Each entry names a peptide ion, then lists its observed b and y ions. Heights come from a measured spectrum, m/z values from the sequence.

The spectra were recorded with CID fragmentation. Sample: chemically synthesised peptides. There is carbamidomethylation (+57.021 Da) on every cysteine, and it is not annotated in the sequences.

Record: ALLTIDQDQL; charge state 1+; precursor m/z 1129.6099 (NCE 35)
<pre>
mass=375.187 | abundance=1 | label=y3
mass=399.260 | abundance=6 | label=b4
mass=503.246 | abundance=7 | label=y4
mass=512.344 | abundance=9 | label=b5
mass=618.273 | abundance=27 | label=y5
mass=627.371 | abundance=10 | label=b6
mass=731.357 | abundance=18 | label=y6
mass=755.430 | abundance=15 | label=b7
mass=832.405 | abundance=34 | label=y7
mass=870.457 | abundance=58 | label=b8
mass=945.489 | abundance=35 | label=y8
mass=998.515 | abundance=100 | label=b9
mass=1058.573 | abundance=3 | label=y9
</pre>

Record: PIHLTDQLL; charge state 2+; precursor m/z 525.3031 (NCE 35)
<pre>
mass=245.186 | abundance=9 | label=y2
mass=339.184 | abundance=2 | label=b6 2+
mass=348.203 | abundance=4 | label=b3
mass=373.245 | abundance=2 | label=y3
mass=403.214 | abundance=25 | label=b7 2+
mass=459.756 | abundance=100 | label=b8 2+
mass=461.287 | abundance=6 | label=b4
mass=476.777 | abundance=2 | label=y8 2+
mass=488.271 | abundance=3 | label=y4
mass=562.335 | abundance=6 | label=b5
mass=589.319 | abundance=3 | label=y5
mass=677.362 | abundance=12 | label=b6
mass=702.403 | abundance=1 | label=y6
mass=805.420 | abundance=35 | label=b7
mass=918.504 | abundance=18 | label=b8
</pre>

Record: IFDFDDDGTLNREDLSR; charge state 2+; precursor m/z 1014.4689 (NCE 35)
<pre>
mass=375.235 | abundance=30 | label=y3
mass=376.187 | abundance=8 | label=b3
mass=490.262 | abundance=8 | label=y4
mass=580.805 | abundance=80 | label=y10 2+
mass=619.305 | abundance=5 | label=y5
mass=638.282 | abundance=69 | label=b5
mass=695.831 | abundance=64 | label=y12 2+
mass=753.309 | abundance=6 | label=b6
mass=769.842 | abundance=2 | label=b13 2+
mass=775.406 | abundance=2 | label=y6
mass=826.879 | abundance=100 | label=y14 2+
mass=868.336 | abundance=16 | label=b7
mass=883.897 | abundance=2 | label=b15 2+
mass=884.393 | abundance=11 | label=y15 2+
mass=889.449 | abundance=2 | label=y7
mass=925.357 | abundance=1 | label=b8
mass=957.927 | abundance=2 | label=y16 2+
mass=1002.533 | abundance=1 | label=y8
mass=1103.580 | abundance=1 | label=y9
mass=1160.602 | abundance=37 | label=y10
mass=1275.629 | abundance=5 | label=y11
mass=1409.633 | abundance=2 | label=b12
mass=1538.676 | abundance=5 | label=b13
mass=1653.703 | abundance=25 | label=b14
mass=1766.787 | abundance=1 | label=b15
mass=1767.778 | abundance=2 | label=y15
mass=1853.819 | abundance=2 | label=b16
</pre>

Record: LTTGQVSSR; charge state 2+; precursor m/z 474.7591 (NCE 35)
<pre>
mass=175.119 | abundance=7 | label=y1
mass=215.139 | abundance=30 | label=b2
mass=262.151 | abundance=10 | label=y2
mass=349.183 | abundance=30 | label=y3
mass=367.693 | abundance=27 | label=y7 2+
mass=418.217 | abundance=13 | label=y8 2+
mass=448.251 | abundance=40 | label=y4
mass=501.267 | abundance=7 | label=b5
mass=576.310 | abundance=13 | label=y5
mass=600.335 | abundance=10 | label=b6
mass=633.331 | abundance=27 | label=y6
mass=687.367 | abundance=7 | label=b7
mass=734.379 | abundance=100 | label=y7
mass=774.399 | abundance=3 | label=b8
mass=835.427 | abundance=7 | label=y8
</pre>

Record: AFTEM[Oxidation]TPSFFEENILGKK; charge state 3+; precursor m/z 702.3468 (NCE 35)
<pre>
mass=219.113 | abundance=6 | label=b2
mass=320.160 | abundance=6 | label=b3
mass=332.229 | abundance=2 | label=y3
mass=445.313 | abundance=4 | label=y4
mass=449.203 | abundance=2 | label=b4
mass=539.301 | abundance=4 | label=y9 2+
mass=596.238 | abundance=9 | label=b5
mass=612.835 | abundance=4 | label=y10 2+
mass=672.440 | abundance=40 | label=y6
mass=704.877 | abundance=8 | label=y12 2+
mass=755.401 | abundance=28 | label=y13 2+
mass=801.483 | abundance=4 | label=y7
mass=828.919 | abundance=62 | label=y14 2+
mass=893.440 | abundance=75 | label=y15 2+
mass=930.525 | abundance=6 | label=y8
mass=943.964 | abundance=100 | label=y16 2+
mass=979.964 | abundance=2 | label=b17 2+
mass=1017.498 | abundance=2 | label=y17 2+
mass=1077.594 | abundance=4 | label=y9
</pre>

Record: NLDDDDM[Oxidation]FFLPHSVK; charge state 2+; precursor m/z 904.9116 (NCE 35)
<pre>
mass=333.213 | abundance=7 | label=y3
mass=458.188 | abundance=2 | label=b4
mass=470.272 | abundance=6 | label=y4
mass=561.294 | abundance=1 | label=y9 2+
mass=567.325 | abundance=100 | label=y5
mass=573.215 | abundance=3 | label=b5
mass=618.808 | abundance=2 | label=y10 2+
mass=676.321 | abundance=4 | label=y11 2+
mass=680.409 | abundance=34 | label=y6
mass=688.242 | abundance=6 | label=b6
mass=733.835 | abundance=10 | label=y12 2+
mass=782.325 | abundance=6 | label=b13 2+
mass=791.348 | abundance=44 | label=y13 2+
mass=827.477 | abundance=17 | label=y7
mass=831.859 | abundance=3 | label=b14 2+
mass=835.277 | abundance=4 | label=b7
mass=847.890 | abundance=7 | label=y14 2+
mass=974.546 | abundance=12 | label=y8
mass=982.346 | abundance=5 | label=b8
mass=1121.581 | abundance=15 | label=y9
mass=1129.414 | abundance=14 | label=b9
mass=1236.608 | abundance=10 | label=y10
mass=1242.498 | abundance=23 | label=b10
mass=1351.635 | abundance=8 | label=y11
mass=1466.662 | abundance=6 | label=y12
mass=1476.610 | abundance=7 | label=b12
mass=1563.642 | abundance=3 | label=b13
mass=1581.689 | abundance=7 | label=y13
mass=1662.710 | abundance=4 | label=b14
</pre>

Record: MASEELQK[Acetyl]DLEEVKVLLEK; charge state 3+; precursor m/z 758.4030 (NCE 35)
<pre>
mass=290.117 | abundance=1 | label=b3
mass=419.159 | abundance=1 | label=b4
mass=479.303 | abundance=2 | label=y8 2+
mass=502.324 | abundance=1 | label=y4
mass=543.824 | abundance=2 | label=y9 2+
mass=548.202 | abundance=2 | label=b5
mass=600.366 | abundance=5 | label=y10 2+
mass=601.392 | abundance=2 | label=y5
mass=657.879 | abundance=9 | label=y11 2+
mass=661.286 | abundance=2 | label=b6
mass=729.487 | abundance=2 | label=y6
mass=742.932 | abundance=17 | label=y12 2+
mass=789.345 | abundance=2 | label=b7
mass=806.961 | abundance=21 | label=y13 2+
mass=828.555 | abundance=1 | label=y7
mass=863.503 | abundance=28 | label=y14 2+
mass=928.025 | abundance=33 | label=y15 2+
mass=957.598 | abundance=1 | label=y8
mass=959.450 | abundance=2 | label=b8
mass=992.546 | abundance=24 | label=y16 2+
mass=1036.062 | abundance=100 | label=y17 2+
mass=1064.048 | abundance=2 | label=b18 2+
mass=1071.581 | abundance=30 | label=y18 2+
mass=1074.477 | abundance=2 | label=b9
</pre>

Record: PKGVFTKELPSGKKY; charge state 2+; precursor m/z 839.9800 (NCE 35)
<pre>
mass=283.176 | abundance=1 | label=b3
mass=310.176 | abundance=6 | label=y2
mass=382.245 | abundance=5 | label=b4
mass=438.271 | abundance=2 | label=y3
mass=495.293 | abundance=3 | label=y4
mass=529.313 | abundance=7 | label=b5
mass=582.325 | abundance=2 | label=y5
mass=592.837 | abundance=2 | label=b11 2+
mass=621.348 | abundance=2 | label=b12 2+
mass=630.361 | abundance=6 | label=b6
mass=649.361 | abundance=2 | label=y11 2+
mass=679.377 | abundance=32 | label=y6
mass=685.396 | abundance=39 | label=b13 2+
mass=698.895 | abundance=1 | label=y12 2+
mass=727.406 | abundance=25 | label=y13 2+
mass=749.443 | abundance=100 | label=b14 2+
mass=758.456 | abundance=25 | label=b7
mass=791.454 | abundance=14 | label=y14 2+
mass=792.461 | abundance=20 | label=y7
mass=887.499 | abundance=11 | label=b8
mass=921.504 | abundance=7 | label=y8
mass=1000.583 | abundance=42 | label=b9
mass=1049.599 | abundance=8 | label=y9
mass=1097.635 | abundance=3 | label=b10
mass=1150.647 | abundance=12 | label=y10
mass=1184.667 | abundance=3 | label=b11
mass=1241.689 | abundance=4 | label=b12
mass=1297.715 | abundance=16 | label=y11
mass=1369.784 | abundance=17 | label=b13
mass=1396.783 | abundance=2 | label=y12
mass=1453.805 | abundance=11 | label=y13
</pre>

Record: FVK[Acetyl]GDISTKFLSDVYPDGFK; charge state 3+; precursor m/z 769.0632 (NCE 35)
<pre>
mass=247.144 | abundance=5 | label=b2
mass=351.203 | abundance=6 | label=y3
mass=417.250 | abundance=18 | label=b3
mass=466.230 | abundance=2 | label=y4
mass=474.271 | abundance=2 | label=b4
mass=563.282 | abundance=25 | label=y5
mass=570.782 | abundance=2 | label=y10 2+
mass=583.316 | abundance=9 | label=b10 2+
mass=589.298 | abundance=5 | label=b5
mass=639.858 | abundance=12 | label=b11 2+
mass=644.316 | abundance=2 | label=y11 2+
mass=683.374 | abundance=4 | label=b12 2+
mass=702.382 | abundance=9 | label=b6
mass=708.364 | abundance=5 | label=y12 2+
mass=726.346 | abundance=37 | label=y6
mass=740.888 | abundance=26 | label=b13 2+
mass=758.888 | abundance=4 | label=y13 2+
mass=789.414 | abundance=1 | label=b7
mass=790.422 | abundance=14 | label=b14 2+
mass=802.404 | abundance=9 | label=y14 2+
mass=825.414 | abundance=14 | label=y7
mass=858.946 | abundance=7 | label=y15 2+
mass=871.954 | abundance=3 | label=b15 2+
mass=890.462 | abundance=4 | label=b8
mass=916.459 | abundance=5 | label=y16 2+
mass=940.441 | abundance=16 | label=y8
mass=944.970 | abundance=83 | label=y17 2+
mass=977.993 | abundance=5 | label=b17 2+
mass=1018.557 | abundance=4 | label=b9
mass=1027.473 | abundance=49 | label=y9
mass=1030.023 | abundance=100 | label=y18 2+
mass=1080.038 | abundance=4 | label=b19 2+
mass=1140.557 | abundance=9 | label=y10
mass=1165.625 | abundance=4 | label=b10
mass=1278.709 | abundance=2 | label=b11
mass=1287.626 | abundance=5 | label=y11
mass=1365.741 | abundance=1 | label=b12
mass=1516.768 | abundance=1 | label=y13
mass=1579.837 | abundance=1 | label=b14
</pre>

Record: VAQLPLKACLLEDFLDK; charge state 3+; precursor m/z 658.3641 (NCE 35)
<pre>
mass=262.140 | abundance=1 | label=y2
mass=299.171 | abundance=9 | label=b3
mass=412.255 | abundance=10 | label=b4
mass=440.227 | abundance=5 | label=y7 2+
mass=491.281 | abundance=1 | label=b9 2+
mass=496.769 | abundance=1 | label=y8 2+
mass=522.292 | abundance=2 | label=y4
mass=547.823 | abundance=4 | label=b10 2+
mass=604.365 | abundance=10 | label=b11 2+
mass=622.392 | abundance=1 | label=b6
mass=637.319 | abundance=6 | label=y5
mass=668.886 | abundance=3 | label=b12 2+
mass=676.350 | abundance=1 | label=y11 2+
mass=726.400 | abundance=2 | label=b13 2+
mass=732.892 | abundance=2 | label=y12 2+
mass=766.362 | abundance=14 | label=y6
mass=781.418 | abundance=100 | label=y13 2+
mass=799.934 | abundance=2 | label=b14 2+
mass=837.960 | abundance=35 | label=y14 2+
mass=856.476 | abundance=6 | label=b15 2+
mass=879.446 | abundance=11 | label=y7
mass=901.990 | abundance=18 | label=y15 2+
mass=913.990 | abundance=4 | label=b16 2+
mass=937.508 | abundance=5 | label=y16 2+
mass=981.555 | abundance=2 | label=b9
mass=992.530 | abundance=3 | label=y8
mass=1094.639 | abundance=3 | label=b10
</pre>

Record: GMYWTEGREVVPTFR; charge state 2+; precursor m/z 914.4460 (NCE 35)
<pre>
mass=322.187 | abundance=4 | label=y2
mass=352.133 | abundance=3 | label=b3
mass=423.235 | abundance=1 | label=y3
mass=502.288 | abundance=7 | label=y8 2+
mass=520.288 | abundance=61 | label=y4
mass=530.799 | abundance=57 | label=y9 2+
mass=538.212 | abundance=4 | label=b4
mass=595.320 | abundance=7 | label=y10 2+
mass=605.271 | abundance=9 | label=b10 2+
mass=619.356 | abundance=26 | label=y5
mass=639.260 | abundance=6 | label=b5
mass=645.844 | abundance=7 | label=y11 2+
mass=654.806 | abundance=4 | label=b11 2+
mass=718.425 | abundance=31 | label=y6
mass=738.883 | abundance=10 | label=y12 2+
mass=753.856 | abundance=4 | label=b13 2+
mass=768.302 | abundance=6 | label=b6
mass=825.324 | abundance=3 | label=b7
mass=827.390 | abundance=4 | label=b14 2+
mass=847.467 | abundance=43 | label=y7
mass=885.935 | abundance=4 | label=y14 2+
mass=981.425 | abundance=14 | label=b8
mass=1003.568 | abundance=3 | label=y8
mass=1060.590 | abundance=7 | label=y9
mass=1110.467 | abundance=20 | label=b9
mass=1189.632 | abundance=1 | label=y10
mass=1209.536 | abundance=19 | label=b10
mass=1290.680 | abundance=6 | label=y11
mass=1308.604 | abundance=100 | label=b11
mass=1506.705 | abundance=9 | label=b13
mass=1653.773 | abundance=23 | label=b14
</pre>